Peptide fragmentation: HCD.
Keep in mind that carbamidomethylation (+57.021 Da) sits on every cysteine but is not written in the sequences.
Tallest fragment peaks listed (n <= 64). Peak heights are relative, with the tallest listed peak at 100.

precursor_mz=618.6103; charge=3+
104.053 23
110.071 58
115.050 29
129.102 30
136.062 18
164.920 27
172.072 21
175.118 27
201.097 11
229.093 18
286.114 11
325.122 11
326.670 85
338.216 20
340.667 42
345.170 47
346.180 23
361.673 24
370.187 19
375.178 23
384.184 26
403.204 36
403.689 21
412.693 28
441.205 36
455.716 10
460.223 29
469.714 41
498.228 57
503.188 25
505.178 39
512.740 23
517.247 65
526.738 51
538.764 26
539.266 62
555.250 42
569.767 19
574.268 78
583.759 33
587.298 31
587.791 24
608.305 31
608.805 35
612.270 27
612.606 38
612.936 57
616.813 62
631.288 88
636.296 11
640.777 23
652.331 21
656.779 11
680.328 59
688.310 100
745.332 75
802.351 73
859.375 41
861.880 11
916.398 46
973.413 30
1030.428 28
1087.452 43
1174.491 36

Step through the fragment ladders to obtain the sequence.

The precursor at m/z 618.6103 with charge 3+ has a neutral mass of 1852.809 Da.

Take water plus a proton (19.018) as the start and read the y series from the C-terminus:
y1 175.118: +156.100 = R
y? 346.180: +171.062 = possibly G + N (order not shown)
y? 403.204: +57.024 = G
y? 460.223: +57.019 = G
y? 517.247: +57.024 = G
y? 574.268: +57.021 = G
y? 631.288: +57.020 = G
y? 688.310: +57.022 = G
y? 745.332: +57.022 = G
y? 802.351: +57.019 = G
y? 859.375: +57.024 = G
y? 916.398: +57.023 = G
y? 973.413: +57.015 = G
y? 1030.428: +57.015 = G
y? 1087.452: +57.024 = G
y? 1174.491: +87.039 = S
From the last y ion to the intact peptide (MH+): 679.33 = a gap, not read here

Start at 1.007 (a proton) and follow the b series from the N-terminus:
b? 345.170: +344.163 = a gap, not read here
b? 680.328: +335.158 = a gap, not read here

From these steps alone: <gap 344.163><gap 335.158>SGGGGGGGGGGGGG<gap 171.062>R.

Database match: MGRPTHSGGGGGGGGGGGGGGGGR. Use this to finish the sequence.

Gap 344.163 -> MGR (344.163)
Gap 335.158 -> PTH (335.159)
Gap 171.062 -> GGG (171.064)
Whole peptide: calculated 1852.810 Da, measured 1852.809.

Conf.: high
Fragment matches: 104.05 [M immonium], 110.07 [H immonium], 115.05 [internal GG], 172.07 [internal GGG], 175.12 [y1], 229.09 [internal GGGG], 340.67 [b6++], 345.17 [b3], 346.18 [y4], 375.18 [b7-H2O++], 384.18 [b7++], 403.20 [y5], 403.69 [b8-H2O++], 412.69 [b8++], 441.21 [b9++], 460.22 [y6], 469.71 [b10++], 498.23 [b11++], 517.25 [y7], 526.74 [b12++], 555.25 [b13++], 574.27 [y8], 583.76 [b14++], 612.27 [b15++], 612.61 [precursor-H2O+++], 612.94 [precursor-NH3+++], 631.29 [y9], 640.78 [b16++], 652.33 [a6], 680.33 [b6], 688.31 [y10], 745.33 [y11], 802.35 [y12], 859.38 [y13], 861.88 [y23++], 916.40 [y14], 973.41 [y15], 1030.43 [y16], 1087.45 [y17], 1174.49 [y18]